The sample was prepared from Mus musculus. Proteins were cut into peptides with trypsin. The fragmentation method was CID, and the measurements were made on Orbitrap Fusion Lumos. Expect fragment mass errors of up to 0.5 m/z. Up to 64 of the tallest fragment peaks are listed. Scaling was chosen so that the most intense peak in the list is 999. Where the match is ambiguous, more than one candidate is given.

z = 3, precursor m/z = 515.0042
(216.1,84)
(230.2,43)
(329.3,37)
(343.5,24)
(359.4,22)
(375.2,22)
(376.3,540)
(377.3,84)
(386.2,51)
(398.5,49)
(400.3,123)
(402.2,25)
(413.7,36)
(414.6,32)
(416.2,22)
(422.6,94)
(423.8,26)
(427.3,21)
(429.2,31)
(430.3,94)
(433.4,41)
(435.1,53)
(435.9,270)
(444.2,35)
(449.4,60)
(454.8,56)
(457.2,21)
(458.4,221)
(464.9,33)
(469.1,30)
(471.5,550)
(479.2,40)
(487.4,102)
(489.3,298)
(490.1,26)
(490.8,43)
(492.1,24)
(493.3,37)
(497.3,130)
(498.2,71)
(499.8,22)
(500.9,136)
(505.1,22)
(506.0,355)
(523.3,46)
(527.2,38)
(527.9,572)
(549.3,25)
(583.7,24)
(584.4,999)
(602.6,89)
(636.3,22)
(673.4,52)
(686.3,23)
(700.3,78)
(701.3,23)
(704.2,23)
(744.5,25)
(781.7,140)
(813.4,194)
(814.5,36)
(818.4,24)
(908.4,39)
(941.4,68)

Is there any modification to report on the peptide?
Yes, list a TMT 6/10/11-plex tag on the N-terminus and a TMT 6/10/11-plex tag on K10.

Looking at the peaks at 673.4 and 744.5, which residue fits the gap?
Between the peaks lies a gap of 71.1, matching alanine (A), for which the residue mass is 71.0.

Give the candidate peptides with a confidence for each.
[TMT6plex]-TLQNIAALLK[TMT6plex]
Conf.: 0.99

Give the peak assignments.
m/z 376.3: y1
m/z 489.3: y2
m/z 602.6: y3
m/z 673.4: y4
m/z 744.5: y5
m/z 444.2: b2
m/z 686.3: b4
m/z 400.3: b5²⁺
m/z 435.9: b6²⁺
m/z 941.4: b7
m/z 471.5: b7²⁺
m/z 527.9: b8²⁺
m/z 584.4: b9²⁺ or y3-H2O
m/z 377.3: y1+i